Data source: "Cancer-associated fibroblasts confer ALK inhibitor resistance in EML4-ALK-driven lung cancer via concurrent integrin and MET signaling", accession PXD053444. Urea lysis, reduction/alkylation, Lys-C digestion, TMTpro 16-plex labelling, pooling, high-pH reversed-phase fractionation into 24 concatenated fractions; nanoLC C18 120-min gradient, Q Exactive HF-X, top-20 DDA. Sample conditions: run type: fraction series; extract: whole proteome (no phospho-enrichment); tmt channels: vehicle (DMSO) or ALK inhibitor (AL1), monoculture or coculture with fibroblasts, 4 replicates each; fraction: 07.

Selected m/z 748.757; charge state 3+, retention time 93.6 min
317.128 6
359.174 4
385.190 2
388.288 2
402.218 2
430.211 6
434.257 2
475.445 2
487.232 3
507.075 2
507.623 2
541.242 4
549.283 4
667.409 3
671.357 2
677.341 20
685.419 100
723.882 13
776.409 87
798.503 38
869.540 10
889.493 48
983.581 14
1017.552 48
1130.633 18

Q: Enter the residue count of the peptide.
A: 14 residues long.

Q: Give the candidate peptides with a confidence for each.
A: [TMTpro]-EDQVIQLMNAIFSK[TMTpro]
Conf.: 0.99

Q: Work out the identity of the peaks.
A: 685.419 = y3 +FSK[TMTpro], 798.503 = y4 +I, 869.540 = y5 +A, 983.581 = y6 +N, 434.257 = b1 +[TMTpro]-E, 549.283 = b2 +D, 677.341 = b3 +Q, 776.409 = b4 +V, 889.493 = b5 +I, 1017.552 = b6 +Q, 1130.633 = b7 +L, 667.409 = y3-H2O, 317.128 = int. MNA, 359.174 = int. LMN, 430.211 = int. LMNA, 487.232 = int. QLMN

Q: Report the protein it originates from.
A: Dolichyl-diphosphooligosaccharide--protein glycosyltransferase subunit 2 (RPN2, P04844), residues 230 to 243.

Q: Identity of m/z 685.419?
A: m/z 685.419 is identified as y3, representing the last 3 residues (FSK), charge 1+.

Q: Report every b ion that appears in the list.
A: b1, b2, b3, b4, b5, b6 and b7.

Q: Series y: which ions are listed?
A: y3, y4, y5 and y6.